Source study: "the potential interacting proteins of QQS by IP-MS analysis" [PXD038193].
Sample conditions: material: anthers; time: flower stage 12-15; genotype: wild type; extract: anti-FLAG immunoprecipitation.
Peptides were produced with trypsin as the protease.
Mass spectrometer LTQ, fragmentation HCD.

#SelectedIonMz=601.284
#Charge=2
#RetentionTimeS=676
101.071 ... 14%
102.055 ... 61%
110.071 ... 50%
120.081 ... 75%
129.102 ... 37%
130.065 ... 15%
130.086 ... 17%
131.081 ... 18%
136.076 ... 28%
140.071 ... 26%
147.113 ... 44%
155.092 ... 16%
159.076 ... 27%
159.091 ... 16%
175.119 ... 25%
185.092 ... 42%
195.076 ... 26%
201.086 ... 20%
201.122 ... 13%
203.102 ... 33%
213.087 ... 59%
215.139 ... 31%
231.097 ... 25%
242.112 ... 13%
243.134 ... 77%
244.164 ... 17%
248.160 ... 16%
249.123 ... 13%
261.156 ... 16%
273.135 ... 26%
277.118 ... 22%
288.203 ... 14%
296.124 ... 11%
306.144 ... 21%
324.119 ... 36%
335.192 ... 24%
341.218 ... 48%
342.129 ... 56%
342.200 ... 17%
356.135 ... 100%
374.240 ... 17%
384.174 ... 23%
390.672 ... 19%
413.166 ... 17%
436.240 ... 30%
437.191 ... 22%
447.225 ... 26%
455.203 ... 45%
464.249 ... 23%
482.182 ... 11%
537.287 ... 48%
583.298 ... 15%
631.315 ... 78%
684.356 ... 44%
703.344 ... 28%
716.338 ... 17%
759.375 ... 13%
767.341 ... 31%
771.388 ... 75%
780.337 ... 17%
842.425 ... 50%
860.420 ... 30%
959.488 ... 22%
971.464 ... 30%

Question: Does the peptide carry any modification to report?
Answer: No modification to report.

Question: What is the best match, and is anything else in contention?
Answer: ETEASFTTSTK (confidence 0.99)

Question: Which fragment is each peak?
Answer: {"771.388": "y7", "120.081": "imm. F", "102.055": "a1", "213.087": "b2-H2O", "342.129": "b3-H2O", "842.425": "y8", "537.287": "y5", "684.356": "y6", "147.113": "y1", "129.102": "y1-H2O", "203.102": "a2", "436.240": "y4", "971.464": "y9", "231.097": "b2", "335.192": "y3", "306.144": "int. ASF", "413.166": "b4-H2O", "130.086": "y1-NH3", "248.160": "y2"}

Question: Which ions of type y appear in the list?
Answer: y1, y2, y3, y4, y5, y6, y7, y8 and y9.

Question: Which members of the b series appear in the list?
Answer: b2.

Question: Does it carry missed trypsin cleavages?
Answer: There are none.